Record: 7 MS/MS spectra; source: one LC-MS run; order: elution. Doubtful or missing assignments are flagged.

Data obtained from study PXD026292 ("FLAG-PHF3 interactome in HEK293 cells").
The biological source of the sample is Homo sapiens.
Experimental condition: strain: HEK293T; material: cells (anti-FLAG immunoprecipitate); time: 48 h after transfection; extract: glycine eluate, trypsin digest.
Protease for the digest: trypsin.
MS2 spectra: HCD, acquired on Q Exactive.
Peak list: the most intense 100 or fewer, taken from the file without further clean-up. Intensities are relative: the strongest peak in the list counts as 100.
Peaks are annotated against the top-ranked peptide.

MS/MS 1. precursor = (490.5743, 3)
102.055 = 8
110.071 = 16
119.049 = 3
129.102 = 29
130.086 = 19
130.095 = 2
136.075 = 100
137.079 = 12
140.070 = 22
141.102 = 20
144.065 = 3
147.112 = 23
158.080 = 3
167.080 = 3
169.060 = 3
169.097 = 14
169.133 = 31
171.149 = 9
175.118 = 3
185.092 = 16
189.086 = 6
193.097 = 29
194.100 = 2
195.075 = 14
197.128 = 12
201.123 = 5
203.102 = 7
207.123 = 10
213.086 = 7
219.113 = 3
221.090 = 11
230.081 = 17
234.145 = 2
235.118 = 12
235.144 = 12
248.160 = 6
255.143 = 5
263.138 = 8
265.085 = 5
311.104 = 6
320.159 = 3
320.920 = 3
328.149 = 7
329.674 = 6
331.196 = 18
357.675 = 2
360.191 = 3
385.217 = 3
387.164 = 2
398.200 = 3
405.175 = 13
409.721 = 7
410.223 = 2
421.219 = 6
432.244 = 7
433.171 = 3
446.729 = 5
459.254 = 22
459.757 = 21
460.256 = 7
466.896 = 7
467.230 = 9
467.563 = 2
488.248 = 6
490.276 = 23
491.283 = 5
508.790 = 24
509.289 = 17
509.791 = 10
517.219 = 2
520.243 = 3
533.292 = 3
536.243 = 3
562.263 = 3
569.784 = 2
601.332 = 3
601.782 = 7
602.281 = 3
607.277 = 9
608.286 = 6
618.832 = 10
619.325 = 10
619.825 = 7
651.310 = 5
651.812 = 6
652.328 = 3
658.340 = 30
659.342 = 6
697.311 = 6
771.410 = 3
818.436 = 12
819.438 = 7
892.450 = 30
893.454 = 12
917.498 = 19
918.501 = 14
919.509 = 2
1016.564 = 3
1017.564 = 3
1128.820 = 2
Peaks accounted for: y1 +K (147.112), y2 +S (234.145), y3 +P (331.196), y4 +T (432.244), y6 +PE (658.340), y6^2 (329.674), y7^2 +H (398.200), y8 +P (892.450), y8^2 (446.729), y9^2 +M(+15.99) (520.243), y10^2 +Y (601.782), y11^2 +V (651.310), y12^3 +P (466.896), b2 +AP (169.097), y1-H2O (129.102), y1-NH3 (130.086), y9-CH4SO^2 (488.248), a2 (141.102), int PET (328.149), int PVY (360.191), int PHPET (562.263), immonium E (102.055), immonium H (110.071), immonium Y (136.075), immonium Y iso1 (137.079), y12^3 iso1 (467.230), y12^3 iso2 (467.563), y10^2 iso1 (602.281), y11^2 iso1 (651.812), y6 iso1 (659.342), y8 iso1 (893.454)
ID: APVYM(+15.99)PHPETPSK, probability 0.99
Bond coverage: 11 of 12; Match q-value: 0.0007; Protein match: Calmodulin-regulated spectrin-associated protein 3 (CAMSAP3, Q9P1Y5); Location: 516-528

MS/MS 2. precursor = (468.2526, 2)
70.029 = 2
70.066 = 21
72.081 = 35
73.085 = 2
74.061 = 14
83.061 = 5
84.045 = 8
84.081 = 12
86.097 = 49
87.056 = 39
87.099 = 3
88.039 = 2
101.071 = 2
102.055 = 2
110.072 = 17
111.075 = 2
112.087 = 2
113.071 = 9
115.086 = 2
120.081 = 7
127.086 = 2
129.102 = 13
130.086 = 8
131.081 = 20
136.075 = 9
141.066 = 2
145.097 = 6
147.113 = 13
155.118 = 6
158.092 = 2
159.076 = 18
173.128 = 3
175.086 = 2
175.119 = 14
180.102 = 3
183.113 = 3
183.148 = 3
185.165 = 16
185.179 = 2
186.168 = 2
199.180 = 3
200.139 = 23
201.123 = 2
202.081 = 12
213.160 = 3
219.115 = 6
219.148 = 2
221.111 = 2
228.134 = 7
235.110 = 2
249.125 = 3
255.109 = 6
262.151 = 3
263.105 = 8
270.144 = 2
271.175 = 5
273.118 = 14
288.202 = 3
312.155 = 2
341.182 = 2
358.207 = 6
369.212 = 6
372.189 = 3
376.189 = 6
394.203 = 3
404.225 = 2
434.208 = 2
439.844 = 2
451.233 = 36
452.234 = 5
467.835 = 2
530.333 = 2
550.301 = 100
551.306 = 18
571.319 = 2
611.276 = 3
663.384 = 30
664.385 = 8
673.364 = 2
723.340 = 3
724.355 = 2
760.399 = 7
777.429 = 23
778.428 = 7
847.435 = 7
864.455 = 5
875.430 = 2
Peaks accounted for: y1 +R (175.119), y2 +L (288.202), y3 +M(+31.99) (451.233), y4 +V (550.301), y5 +I (663.384), y6 +N (777.429), y7 +S (864.455), b2 +AS (159.076), b3 +N (273.118), y1-NH3 (158.092), y2-NH3 (271.175), y3-NH3 (434.208), y6-NH3 (760.399), y7-NH3 (847.435), b2-H2O (141.066), b3-H2O (255.109), a2 (131.081), int IV-CO (185.165), int NI-CO (200.139), int SN (202.081), int IV (213.160), int NI (228.134), int VM(+31.99)-CO (235.110), int VM(+31.99) (263.105), int IVM(+31.99) (376.189), immonium V (72.081), immonium L/I (86.097), immonium N (87.056), immonium R-NH3 (112.087), immonium V iso1 (73.085), immonium L/I iso1 (87.099), int IV-CO iso1 (186.168), y3 iso1 (452.234), y4 iso1 (551.306), y5 iso1 (664.385), y6 iso1 (778.428)
ID: ASNIVM(+31.99)LR, probability 0.90
Bond coverage: 7 of 7; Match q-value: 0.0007; Protein match: RNA-binding protein 10 (RBM10, P98175); Location: 127-134

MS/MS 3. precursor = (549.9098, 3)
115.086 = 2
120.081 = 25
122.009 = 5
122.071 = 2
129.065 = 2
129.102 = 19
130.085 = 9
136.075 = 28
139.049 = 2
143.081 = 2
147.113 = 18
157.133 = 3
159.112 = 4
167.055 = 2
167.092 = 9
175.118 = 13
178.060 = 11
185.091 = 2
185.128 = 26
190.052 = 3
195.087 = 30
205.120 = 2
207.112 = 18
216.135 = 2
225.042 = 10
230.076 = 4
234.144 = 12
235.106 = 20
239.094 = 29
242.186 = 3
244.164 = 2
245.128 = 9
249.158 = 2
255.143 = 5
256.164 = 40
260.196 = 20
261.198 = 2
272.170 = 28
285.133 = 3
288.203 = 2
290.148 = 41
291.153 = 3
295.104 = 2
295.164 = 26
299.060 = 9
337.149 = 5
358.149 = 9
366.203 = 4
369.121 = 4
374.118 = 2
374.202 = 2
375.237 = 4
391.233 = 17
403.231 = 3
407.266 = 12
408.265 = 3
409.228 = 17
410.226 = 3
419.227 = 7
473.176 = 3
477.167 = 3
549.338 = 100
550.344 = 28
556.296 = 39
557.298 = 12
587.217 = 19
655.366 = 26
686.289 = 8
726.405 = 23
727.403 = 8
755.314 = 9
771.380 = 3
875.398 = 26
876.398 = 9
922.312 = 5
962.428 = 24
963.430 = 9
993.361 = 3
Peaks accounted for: y1 +R (175.118), y2 +P (272.170), y3 +H (409.228), y3^2 (205.120), y4 +F (556.296), y5 +V (655.366), y6 +A (726.405), y7 +C(+45.99) (875.398), y8 +S (962.428), b2 +GH (195.087), b3 +Y (358.149), b4 +N(+0.98) (473.176), b5 +N (587.217), b6 +V (686.289), b8 +SC(+45.99) (922.312), b9 +A (993.361), y2-NH3 (255.143), b7-H2O (755.314), a2 (167.092), int N(+0.98)N (230.076), int FH (285.133), immonium F (120.081), immonium Y (136.075), y4 iso1 (557.298), y6 iso1 (727.403), y7 iso1 (876.398), y8 iso1 (963.430)
ID: GHYN(+0.98)NVSC(+45.99)AVFHPR, probability 0.70 / GHYNN(+0.98)VSC(+45.99)AVFHPR, probability 0.30
Protein match: Coatomer subunit alpha (COPA, P53621); Location: 247-260

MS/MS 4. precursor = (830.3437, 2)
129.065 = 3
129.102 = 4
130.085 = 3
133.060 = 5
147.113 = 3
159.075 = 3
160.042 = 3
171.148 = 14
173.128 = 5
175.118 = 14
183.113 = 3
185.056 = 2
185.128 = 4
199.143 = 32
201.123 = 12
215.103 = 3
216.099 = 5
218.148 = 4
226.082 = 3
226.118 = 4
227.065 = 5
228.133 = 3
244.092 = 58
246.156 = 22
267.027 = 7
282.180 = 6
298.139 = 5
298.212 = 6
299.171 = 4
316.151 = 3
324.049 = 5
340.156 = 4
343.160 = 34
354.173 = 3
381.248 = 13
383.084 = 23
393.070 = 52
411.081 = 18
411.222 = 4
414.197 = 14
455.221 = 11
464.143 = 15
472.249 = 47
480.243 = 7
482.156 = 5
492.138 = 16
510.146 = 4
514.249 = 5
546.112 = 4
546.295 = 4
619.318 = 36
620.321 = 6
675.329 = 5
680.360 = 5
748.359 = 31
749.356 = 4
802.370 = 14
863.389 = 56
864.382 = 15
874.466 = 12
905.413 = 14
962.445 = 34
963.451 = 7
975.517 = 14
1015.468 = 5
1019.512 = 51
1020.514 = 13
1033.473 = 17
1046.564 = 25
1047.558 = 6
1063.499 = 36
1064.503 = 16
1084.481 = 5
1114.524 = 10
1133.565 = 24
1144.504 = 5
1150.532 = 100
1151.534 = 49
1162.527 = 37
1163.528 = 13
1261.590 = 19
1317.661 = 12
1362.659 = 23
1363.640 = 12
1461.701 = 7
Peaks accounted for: y1 +R (175.118), y2 +A (246.156), y4 +PE (472.249), y5 +F (619.318), y6 +E (748.359), y7 +D (863.389), y8 +V (962.445), y9 +T (1063.499), y10 +S (1150.532), b2 +DC(+47.98) (267.027), b3 +G (324.049), b4 +S (411.081), b5 +V (510.146), y4-NH3 (455.221), b4-H2O (393.070), b5-H2O (492.138), a4 (383.084), a5 (482.156), int TV-CO (173.128), int TV-H2O (183.113), int TV (201.123), int VD (215.103), int PEA (298.139), int TVD (316.151), y5 iso1 (620.321), y8 iso1 (963.451), y9 iso1 (1064.503), y10 iso1 (1151.534)
ID: DC(+47.98)GSVSTVDEFPEAR, probability 0.90
Bond coverage: 12 of 14; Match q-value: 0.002; Protein match: OTU domain-containing protein 4 (OTUD4, Q01804); Location: 902-916

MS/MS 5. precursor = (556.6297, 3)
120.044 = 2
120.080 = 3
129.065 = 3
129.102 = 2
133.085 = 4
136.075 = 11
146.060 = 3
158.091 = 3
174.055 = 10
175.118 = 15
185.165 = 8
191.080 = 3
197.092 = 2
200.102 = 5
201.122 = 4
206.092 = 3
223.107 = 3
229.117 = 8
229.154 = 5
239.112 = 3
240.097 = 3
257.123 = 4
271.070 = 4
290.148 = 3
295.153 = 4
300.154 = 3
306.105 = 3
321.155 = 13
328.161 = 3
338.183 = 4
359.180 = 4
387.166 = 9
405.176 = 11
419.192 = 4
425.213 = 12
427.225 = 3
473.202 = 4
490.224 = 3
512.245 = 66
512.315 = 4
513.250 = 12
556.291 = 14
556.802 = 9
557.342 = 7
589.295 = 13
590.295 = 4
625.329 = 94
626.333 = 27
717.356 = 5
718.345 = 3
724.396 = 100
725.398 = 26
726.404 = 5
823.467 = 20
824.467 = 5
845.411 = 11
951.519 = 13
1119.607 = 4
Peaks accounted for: y1 +R (175.118), y2 +Y (338.183), y3 +S (425.213), y4 +S (512.245), y5 +L (625.329), y6 +V (724.396), y7 +V (823.467), y8 +Q (951.519), b2 +VW(+3.99) (290.148), b3 +D (405.176), b5 +LA (589.295), b6 +Q (717.356), b7 +Q (845.411), y1-NH3 (158.091), y2-NH3 (321.155), b3-H2O (387.166), int AQ (200.102), int LS (201.122), int DL (229.117), int QQ (257.123), int DLA (300.154), int W(+3.99)D (306.105), int AQQ (328.161), int W(+3.99)DL (419.192), int AQQV (427.225), immonium Y (136.075), y4 iso1 (513.250), b5 iso1 (590.295), y5 iso1 (626.333), y6 iso1 (725.398), y6 iso2 (726.404), y7 iso1 (824.467)
ID: VW(+3.99)DLAQQVVLSSYR, probability 0.85
Bond coverage: 11 of 13; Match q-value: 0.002; Protein match: Methylosome protein WDR77 (WDR77, Q9BQA1); Location: 151-164

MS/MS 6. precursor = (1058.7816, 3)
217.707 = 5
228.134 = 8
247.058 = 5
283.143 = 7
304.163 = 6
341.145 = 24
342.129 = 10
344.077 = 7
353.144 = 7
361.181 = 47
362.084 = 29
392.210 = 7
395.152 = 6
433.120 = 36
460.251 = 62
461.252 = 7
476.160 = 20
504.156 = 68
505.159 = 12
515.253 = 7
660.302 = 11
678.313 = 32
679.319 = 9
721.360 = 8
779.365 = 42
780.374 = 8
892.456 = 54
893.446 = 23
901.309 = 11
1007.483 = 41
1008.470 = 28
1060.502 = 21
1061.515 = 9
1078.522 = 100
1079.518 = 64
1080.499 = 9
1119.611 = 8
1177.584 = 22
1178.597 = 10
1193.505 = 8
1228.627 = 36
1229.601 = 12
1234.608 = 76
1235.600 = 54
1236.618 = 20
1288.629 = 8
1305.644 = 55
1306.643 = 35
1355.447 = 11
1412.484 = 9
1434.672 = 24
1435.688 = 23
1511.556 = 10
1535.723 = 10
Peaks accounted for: y2 +ER (304.163), y3 +G (361.181), y4 +V (460.251), y5 +W(+31.99) (678.313), y6 +T (779.365), y7 +L (892.456), y8 +D (1007.483), y9 +A (1078.522), y10 +V (1177.584), y11 +G (1234.608), y12 +A (1305.644), y13 +E (1434.672), y14 +T (1535.723), b3 +DPC(+45.99) (362.084), b4 +A (433.120), b5 +A (504.156), b9 (901.309), b13 (1355.447), b14 +G (1412.484), b15 +V (1511.556), y5-H2O (660.302), y9-H2O (1060.502), y12-NH3 (1288.629), b3-H2O (344.077), a5 (476.160), int VQ (228.134), int PC(+45.99) (247.058), int PNE (341.145), y4 iso1 (461.252), b5 iso1 (505.159), y5 iso1 (679.319), y6 iso1 (780.374), y9 iso1 (1079.518), y10 iso1 (1178.597), y12 iso1 (1306.643)
ID: DPC(+45.99)AAPNEGFC(+45.99)SAGVQTEAGVADLTW(+31.99)VGER, probability 0.90
Bond coverage: 20 of 29; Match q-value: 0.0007; Protein match: Methylosome protein WDR77 (WDR77, Q9BQA1); Location: 63-92

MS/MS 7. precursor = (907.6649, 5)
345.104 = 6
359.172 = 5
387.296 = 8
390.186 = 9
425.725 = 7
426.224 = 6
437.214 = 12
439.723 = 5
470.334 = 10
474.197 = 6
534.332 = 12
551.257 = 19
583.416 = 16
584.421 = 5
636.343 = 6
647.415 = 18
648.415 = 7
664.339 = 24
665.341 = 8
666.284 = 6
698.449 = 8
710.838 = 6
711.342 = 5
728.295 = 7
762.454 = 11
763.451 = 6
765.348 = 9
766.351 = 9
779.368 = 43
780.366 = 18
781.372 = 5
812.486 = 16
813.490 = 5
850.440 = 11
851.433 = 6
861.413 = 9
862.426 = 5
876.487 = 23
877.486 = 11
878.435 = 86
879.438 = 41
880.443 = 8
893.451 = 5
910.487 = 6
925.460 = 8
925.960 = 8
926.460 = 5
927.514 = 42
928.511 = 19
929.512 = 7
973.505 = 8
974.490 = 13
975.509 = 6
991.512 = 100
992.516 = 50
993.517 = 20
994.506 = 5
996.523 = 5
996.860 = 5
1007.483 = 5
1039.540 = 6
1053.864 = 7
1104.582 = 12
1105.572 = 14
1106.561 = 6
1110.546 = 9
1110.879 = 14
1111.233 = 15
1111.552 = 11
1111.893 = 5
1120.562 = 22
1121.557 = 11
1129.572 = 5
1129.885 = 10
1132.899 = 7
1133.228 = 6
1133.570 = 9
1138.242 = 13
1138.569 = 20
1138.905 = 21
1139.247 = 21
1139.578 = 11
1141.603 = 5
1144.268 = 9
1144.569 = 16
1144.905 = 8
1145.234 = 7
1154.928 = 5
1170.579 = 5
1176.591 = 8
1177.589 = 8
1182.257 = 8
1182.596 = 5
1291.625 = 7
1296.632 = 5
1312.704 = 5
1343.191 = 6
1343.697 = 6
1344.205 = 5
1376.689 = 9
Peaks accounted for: y5 (666.284), y7 +LV (878.435), y7^2 (439.723), y8 +L (991.512), y9 +L (1104.582), y17^2 (973.505), y7-NH3 (861.413), y8-NH3 (974.490), b14-NH3^2 (765.348), y7 iso1 (879.438), y7 iso2 (880.443), y8 iso1 (992.516), y8 iso2 (993.517)
ID: LYGSSC(+45.99)SRLGFKNSDVNIDIQFPAIMSQPDVLLLVQEC(+45.99)LK isolated at M+1, probability 0.45 / LYGSSC(+45.99)SRLGFKNSDVN(+0.98)IDIQFPAIMSQPDVLLLVQEC(+45.99)LK, probability 0.05 / LYGSSC(+45.99)SRLGFKN(+0.98)SDVNIDIQFPAIMSQPDVLLLVQEC(+45.99)LK, probability 0.05